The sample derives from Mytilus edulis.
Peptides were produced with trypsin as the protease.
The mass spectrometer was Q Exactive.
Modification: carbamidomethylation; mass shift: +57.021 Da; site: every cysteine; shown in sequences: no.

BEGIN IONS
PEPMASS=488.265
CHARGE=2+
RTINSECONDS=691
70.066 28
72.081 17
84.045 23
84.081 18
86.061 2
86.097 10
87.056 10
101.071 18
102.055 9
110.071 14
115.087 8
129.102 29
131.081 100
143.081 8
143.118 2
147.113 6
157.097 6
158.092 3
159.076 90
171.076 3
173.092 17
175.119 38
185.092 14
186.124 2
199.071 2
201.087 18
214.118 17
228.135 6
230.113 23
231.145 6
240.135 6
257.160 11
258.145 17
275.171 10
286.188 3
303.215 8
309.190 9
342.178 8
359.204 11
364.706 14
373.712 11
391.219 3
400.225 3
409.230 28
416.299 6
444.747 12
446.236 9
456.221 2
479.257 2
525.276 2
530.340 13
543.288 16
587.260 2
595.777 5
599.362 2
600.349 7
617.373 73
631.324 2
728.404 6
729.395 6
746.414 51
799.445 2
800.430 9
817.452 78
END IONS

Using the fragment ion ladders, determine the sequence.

Precursor at m/z 488.265 and 2+, hence neutral mass 974.515 Da.

y fragments, read from the C-terminus, starting with one water and one proton (19.018):
y1 175.119: +156.101 = R
y2 303.215: +128.096 = K
y3 416.299: +113.084 = L/I
y4 530.340: +114.041 = N
y5 617.373: +87.033 = S
y6 746.414: +129.041 = E
y7 817.452: +71.038 = A
Beyond the last y ion, up to the whole peptide (MH+): 158.07 = a gap (could be A + S, or G + T, in either order)

b-ion series, N-terminus onward, starting at 1.007 (a proton):
b2 159.076: +158.069 = a gap (could be A + S, or G + T, in either order)
b3 230.113: +71.037 = A

Result: <158.069>AESNLKR, incomplete where a mass is shown. L is written for L/I.

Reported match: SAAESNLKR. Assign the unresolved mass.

Gap 158.069 -> SA (158.069)
Peptide mass: 974.515 Da (calculated).

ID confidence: high, 99%
Peak labels: 84.045 is imm. E-H2O; 84.081 is imm. K-NH3; 86.097 is imm. L/I; 87.056 is imm. N; 102.055 is imm. E; 115.087 is int AA-CO; 131.081 is a2; 143.081 is int AA; 158.092 is y1-NH3; 159.076 is b2; 173.092 is int AE-CO; 175.119 is y1; 201.087 is int AE; 228.135 is int NL; 230.113 is b3; 257.160 is y4-NH3²⁺; 286.188 is y2-NH3; 303.215 is y2; 309.190 is y5²⁺; 364.706 is y6-H2O²⁺; 373.712 is y6²⁺; 400.225 is y7-H2O²⁺; 409.230 is y7²⁺; 416.299 is y3; 444.747 is y8²⁺; 479.257 is precursor-H2O²⁺; 530.340 is y4; 599.362 is y5-H2O; 600.349 is y5-NH3; 617.373 is y5; 728.404 is y6-H2O; 729.395 is y6-NH3; 746.414 is y6; 799.445 is y7-H2O; 800.430 is y7-NH3; 817.452 is y7